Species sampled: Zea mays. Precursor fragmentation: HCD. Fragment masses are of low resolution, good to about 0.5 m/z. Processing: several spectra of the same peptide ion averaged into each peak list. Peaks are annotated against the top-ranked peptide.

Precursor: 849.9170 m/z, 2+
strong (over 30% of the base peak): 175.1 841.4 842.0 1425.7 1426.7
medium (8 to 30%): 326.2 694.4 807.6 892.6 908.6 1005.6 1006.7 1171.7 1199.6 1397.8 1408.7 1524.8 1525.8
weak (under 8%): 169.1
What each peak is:
| m/z | ion |
|---|---|
| 175.1 | y1 |
| 892.6 | y8 |
| 1005.6 | y9 |
| 694.4 | b6 |
| 807.6 | b7 |
| 908.6 | b8 |
| 1199.6 | b11 |
| 1425.7 | b13 |
| 1524.8 | b14 |
| 1408.7 | b13-NH3 |
| 1171.7 | a11 |
| 1397.8 | a13 |
| 841.4 | parent-H2O++ |
| 1006.7 | y9 isotope |
| 1426.7 | b13 isotope |
Leading candidate: RGGYMEITGFSPEVR
ID confidence: good
Monoisotopic mass: 1697.8195 Da | Bond coverage: 6 of 14 | Residues the ladder does not order: R1-E6, G9-S11, P12-E13